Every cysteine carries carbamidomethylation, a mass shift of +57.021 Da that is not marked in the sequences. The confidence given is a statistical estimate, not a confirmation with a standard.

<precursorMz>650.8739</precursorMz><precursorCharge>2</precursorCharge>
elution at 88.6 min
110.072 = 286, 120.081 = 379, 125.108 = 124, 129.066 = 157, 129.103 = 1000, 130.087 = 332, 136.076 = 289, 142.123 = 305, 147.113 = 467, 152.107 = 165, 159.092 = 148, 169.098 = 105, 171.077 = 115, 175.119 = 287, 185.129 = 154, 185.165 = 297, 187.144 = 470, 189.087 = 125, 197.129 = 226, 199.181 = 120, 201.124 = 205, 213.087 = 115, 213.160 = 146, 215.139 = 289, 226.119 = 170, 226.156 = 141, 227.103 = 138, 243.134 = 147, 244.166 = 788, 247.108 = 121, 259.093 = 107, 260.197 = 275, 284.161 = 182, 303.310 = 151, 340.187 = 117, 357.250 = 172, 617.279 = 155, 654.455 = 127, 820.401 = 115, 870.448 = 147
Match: LTSSEEIALLPK
Match probability: 90%
Chemical formula: C58H101N13O20 | Theoretical neutral mass: 1299.7286 Da | Precursor error: +3.6 ppm | Bonds covered: 5 of 11 | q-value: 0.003 | Stretches of unproven order: L1-T2, S3-E6, I7-L9
Ions assigned:
129.103 → y1-H2O
244.166 → y2
187.144 → a2
147.113 → y1
130.087 → y1-NH3
215.139 → b2
197.129 → b2-H2O
284.161 → b3-H2O
357.250 → y3
226.156 → y2-H2O
654.455 → y6

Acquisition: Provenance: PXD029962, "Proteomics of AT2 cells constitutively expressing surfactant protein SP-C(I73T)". Source organism: Mus musculus. Conditions of this sample: strain: C57BL/6J; material: isolated lung alveolar type 2 cells; genotype: Sftpc I73T knock-in (I73T/CreERT). The proteins underwent trypsin digestion. MS instrument: Q Exactive HF | fragmentation: HCD.